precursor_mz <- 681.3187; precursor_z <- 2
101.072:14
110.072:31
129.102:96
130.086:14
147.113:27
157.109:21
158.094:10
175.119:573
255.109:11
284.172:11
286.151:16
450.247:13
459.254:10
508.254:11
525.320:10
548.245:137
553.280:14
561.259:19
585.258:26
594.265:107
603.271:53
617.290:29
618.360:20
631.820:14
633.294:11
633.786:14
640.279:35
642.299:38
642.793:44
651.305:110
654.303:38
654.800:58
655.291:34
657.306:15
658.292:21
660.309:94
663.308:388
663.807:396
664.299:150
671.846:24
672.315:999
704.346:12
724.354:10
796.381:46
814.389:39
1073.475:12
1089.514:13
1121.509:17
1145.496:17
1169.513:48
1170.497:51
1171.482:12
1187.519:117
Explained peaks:
* 110.07 = immonium H
* 157.11 = y1-H2O
* 158.09 = y1-NH3
* 175.12 = y1
* 286.15 = b2
* 548.25 = b4
* 585.26 = b10-H2O 2+
* 594.27 = b10 2+
* 603.27 = y10 2+
* 640.28 = y6-H2O
* 658.29 = y6
* 672.32 = parent-H2O 2+
* 704.35 = b5
* 796.38 = y7-H2O
* 814.39 = y7
* 1169.51 = b10-H2O
* 1170.50 = b10-NH3
* 1187.52 = b10
Best hit: REFDRHSGSDR (0.99)
Mass error: -0.3 ppm
Share of listed intensity explained: 56%
Protein match: SERPINE1 mRNA-binding protein 1 (SERBP1, Q8NC51)

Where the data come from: This sample is of Homo sapiens origin. Experimental condition: strain: HEK293; material: cell lysate; extract: GFP-Trap affinity pull-down. Protease: trypsin. The instrument in this experiment was Q Exactive HF-X; ions were fragmented by HCD.